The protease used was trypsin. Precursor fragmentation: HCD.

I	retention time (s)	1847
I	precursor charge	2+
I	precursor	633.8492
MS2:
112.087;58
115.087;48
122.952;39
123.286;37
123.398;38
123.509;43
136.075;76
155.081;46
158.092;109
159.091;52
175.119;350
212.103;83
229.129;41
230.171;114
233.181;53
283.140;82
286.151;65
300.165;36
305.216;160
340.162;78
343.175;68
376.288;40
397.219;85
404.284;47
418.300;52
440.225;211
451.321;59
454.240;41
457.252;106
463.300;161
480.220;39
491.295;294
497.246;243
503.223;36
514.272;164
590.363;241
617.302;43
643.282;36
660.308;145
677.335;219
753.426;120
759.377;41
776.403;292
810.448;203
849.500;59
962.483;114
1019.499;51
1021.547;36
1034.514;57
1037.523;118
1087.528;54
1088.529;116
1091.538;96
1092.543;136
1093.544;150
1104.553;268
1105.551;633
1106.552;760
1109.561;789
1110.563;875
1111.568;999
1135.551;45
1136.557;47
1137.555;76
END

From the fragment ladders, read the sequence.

The precursor, m/z 633.8492 with charge state 2+, has neutral mass 1265.684 Da.

Reading the y ions from the C-terminus, with water plus a proton (19.018) as the start:
y1 175.119: +156.101 = R
y(n) 457.252: +282.133 = an open gap
y(n) 514.272: +57.020 = G
y(n) 677.335: +163.063 = Y
y(n) 776.403: +99.068 = V
Whole peptide (MH+) minus the last y ion: 490.29 = W with the terminal +304.21

b series, read from the N-terminus, beginning at a proton (1.007):
b1 491.295: +490.288 = W with the terminal +304.21
b2 590.363: +99.068 = V
b3 753.426: +163.063 = Y
b4 810.448: +57.022 = G
b(n) 1021.547: +211.099 = possibly N + P
Subtract the last b ion from the whole peptide (MH+, less water): 227.13 = possibly A + R, or L/I + N, or Q + V

From b 1021.547, y 175.119 and the neutral mass: 71.03 = A

Together the steps give [TMTpro]-WVYG[gap 211.099]AR, with each open stretch written as its mass.

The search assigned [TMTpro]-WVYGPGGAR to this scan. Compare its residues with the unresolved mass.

PGG accounts for the 211.099 gap (calc. 211.096).
Peptide mass: 1265.684 Da (calculated).

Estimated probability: 99%
Annotation: {"y1": 175.119, "y5": 457.252, "y5^2": 229.129, "y6": 514.272, "y7": 677.335, "y8": 776.403, "b1": 491.295, "b2": 590.363, "b3": 753.426, "b4": 810.448, "b7": 1021.547, "y1-NH3": 158.092, "y3-NH3": 286.151, "y4-NH3": 343.175, "y5-NH3": 440.225, "y6-NH3": 497.246, "y7-NH3": 660.308, "y8-NH3": 759.377, "a1": 463.300, "int(GPG)": 212.103, "int(PGGA)": 283.140, "immonium R-NH3": 112.087, "immonium Y": 136.075, "immonium W": 159.091, "whole tag": 305.216}